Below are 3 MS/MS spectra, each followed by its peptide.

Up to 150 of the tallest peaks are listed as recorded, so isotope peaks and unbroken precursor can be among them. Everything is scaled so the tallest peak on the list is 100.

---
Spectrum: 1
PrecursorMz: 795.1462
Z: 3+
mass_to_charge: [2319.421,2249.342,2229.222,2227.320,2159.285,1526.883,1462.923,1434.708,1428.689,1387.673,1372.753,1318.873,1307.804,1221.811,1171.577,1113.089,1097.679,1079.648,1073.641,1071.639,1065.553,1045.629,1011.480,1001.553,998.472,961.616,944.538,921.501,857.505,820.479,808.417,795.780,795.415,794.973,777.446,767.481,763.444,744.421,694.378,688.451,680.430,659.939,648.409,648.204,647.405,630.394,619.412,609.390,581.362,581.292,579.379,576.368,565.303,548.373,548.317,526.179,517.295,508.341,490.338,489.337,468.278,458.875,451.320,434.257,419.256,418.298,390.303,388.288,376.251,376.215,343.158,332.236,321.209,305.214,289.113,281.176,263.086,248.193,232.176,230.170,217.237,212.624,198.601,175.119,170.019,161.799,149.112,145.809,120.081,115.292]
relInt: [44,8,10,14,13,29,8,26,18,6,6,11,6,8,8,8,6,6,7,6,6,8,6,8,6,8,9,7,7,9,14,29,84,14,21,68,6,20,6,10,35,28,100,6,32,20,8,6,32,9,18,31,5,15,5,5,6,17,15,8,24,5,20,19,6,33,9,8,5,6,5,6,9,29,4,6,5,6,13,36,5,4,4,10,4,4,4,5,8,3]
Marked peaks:
intact tag: 305.21
b1: 434.26
y1: 451.32
y2: 508.34
b2-64: 517.30
y3: 579.38
b2: 581.29
y7^2: 659.94
y8^2: 688.45
b3: 694.38
b4-64: 744.42
b4: 808.42
b5-64: 857.51
b5: 921.50
b6-64: 944.54
b7-64: 1001.55
b7: 1065.55
y6: 1221.81
y7: 1318.87
b10: 1372.75
y9: 1462.92
Proposed sequence: (tmtpro)-EM(ox)LNISGPPLK(tmtpro)AGK(tmtpro)
P(correct): 99%

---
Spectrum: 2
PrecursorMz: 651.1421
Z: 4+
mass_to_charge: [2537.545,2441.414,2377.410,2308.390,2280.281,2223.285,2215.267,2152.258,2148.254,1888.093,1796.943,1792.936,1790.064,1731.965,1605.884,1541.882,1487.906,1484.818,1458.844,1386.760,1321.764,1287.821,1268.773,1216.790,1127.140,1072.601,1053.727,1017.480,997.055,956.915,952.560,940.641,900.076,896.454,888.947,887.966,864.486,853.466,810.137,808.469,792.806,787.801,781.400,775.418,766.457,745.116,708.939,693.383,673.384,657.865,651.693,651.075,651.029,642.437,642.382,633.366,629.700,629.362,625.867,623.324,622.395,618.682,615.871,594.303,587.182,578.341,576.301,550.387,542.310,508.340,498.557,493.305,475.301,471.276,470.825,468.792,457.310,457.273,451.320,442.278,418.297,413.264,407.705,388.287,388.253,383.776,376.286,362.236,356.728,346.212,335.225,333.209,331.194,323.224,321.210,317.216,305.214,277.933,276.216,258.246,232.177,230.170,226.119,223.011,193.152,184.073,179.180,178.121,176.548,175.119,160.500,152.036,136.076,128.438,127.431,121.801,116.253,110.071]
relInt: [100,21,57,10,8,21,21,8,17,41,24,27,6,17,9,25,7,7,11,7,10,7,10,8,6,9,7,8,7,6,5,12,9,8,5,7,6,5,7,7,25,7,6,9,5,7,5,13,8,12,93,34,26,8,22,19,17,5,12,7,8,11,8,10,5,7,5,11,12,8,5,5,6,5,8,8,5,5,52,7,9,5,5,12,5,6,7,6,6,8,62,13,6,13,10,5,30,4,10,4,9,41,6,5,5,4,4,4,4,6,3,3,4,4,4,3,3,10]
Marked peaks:
immonium Y: 136.08
intact tag: 305.21
y1: 451.32
y3^2: 470.83
b6^2: 657.87
b7^2: 693.38
y7^2: 708.94
y3: 940.64
y4: 1053.73
y5: 1216.79
y6: 1287.82
b7-64: 1321.76
b8-64: 1484.82
y8: 1487.91
Proposed sequence: (tmtpro)-M(ox)K(tmtpro)ETAEAYLGK(tmtpro)K(tmtpro)
P(correct): 90%

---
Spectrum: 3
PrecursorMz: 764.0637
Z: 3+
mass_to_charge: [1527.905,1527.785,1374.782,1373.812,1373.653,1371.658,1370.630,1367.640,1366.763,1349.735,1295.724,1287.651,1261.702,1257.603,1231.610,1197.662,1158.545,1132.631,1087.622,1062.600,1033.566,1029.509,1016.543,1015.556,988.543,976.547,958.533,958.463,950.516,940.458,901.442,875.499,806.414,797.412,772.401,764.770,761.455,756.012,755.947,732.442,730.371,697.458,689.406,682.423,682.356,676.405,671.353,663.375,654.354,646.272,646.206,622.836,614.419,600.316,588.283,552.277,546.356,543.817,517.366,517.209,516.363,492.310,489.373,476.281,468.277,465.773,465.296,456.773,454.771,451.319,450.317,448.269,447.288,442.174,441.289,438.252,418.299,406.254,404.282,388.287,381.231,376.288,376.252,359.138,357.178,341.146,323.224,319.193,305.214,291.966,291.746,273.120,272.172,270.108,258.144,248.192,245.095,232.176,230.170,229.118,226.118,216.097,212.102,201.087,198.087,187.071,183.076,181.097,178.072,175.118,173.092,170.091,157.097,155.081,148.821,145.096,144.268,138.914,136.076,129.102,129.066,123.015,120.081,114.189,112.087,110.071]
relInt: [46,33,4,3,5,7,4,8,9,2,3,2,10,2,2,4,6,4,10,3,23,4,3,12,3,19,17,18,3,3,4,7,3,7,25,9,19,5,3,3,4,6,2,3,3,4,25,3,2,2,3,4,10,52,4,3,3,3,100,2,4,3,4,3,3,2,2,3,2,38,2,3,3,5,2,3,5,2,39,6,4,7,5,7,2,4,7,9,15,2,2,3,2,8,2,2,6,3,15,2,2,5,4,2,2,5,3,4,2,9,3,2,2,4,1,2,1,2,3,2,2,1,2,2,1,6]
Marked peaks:
int(AG): 129.07
int(GV-28): 129.10
int(TA-28): 145.10
int(TA-18): 155.08
int(GV): 157.10
int(TA): 173.09
int(EA-18): 183.08
int(GE): 187.07
int(NT-18): 198.09
int(EA): 201.09
int(NT): 216.10
int(VE): 229.12
int(PM[+15.9949]): 245.10
int(TGV): 258.14
int(NTG): 273.12
intact tag: 305.21
int(GVEA): 357.18
int(PM[+15.9949]N): 359.14
a1: 376.29
b1: 404.28
y1: 451.32
a2: 489.37
int(PM[+15.9949]NTG): 517.21
b2: 517.37
y2: 600.32
b3: 614.42
y3: 671.35
b4-64: 697.46
b4: 761.46
y4: 772.40
b5: 875.50
y5: 901.44
y6-18: 940.46
y6: 958.46
b6-18: 958.53
b6: 976.55
b7-18: 1015.56
b7-17: 1016.54
y7: 1029.51
b7: 1033.57
b8: 1132.63
y8: 1158.55
y9: 1257.60
Proposed sequence: [+304.2071]-VLPM[+15.9949]NTGVEAGETAC[+45.9877]K[+304.2071]
P(correct): 90%

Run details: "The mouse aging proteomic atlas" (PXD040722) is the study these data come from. Organism of origin: Mus musculus. The peptides come from proteins digested with trypsin. Instrument of acquisition: Orbitrap Fusion Lumos.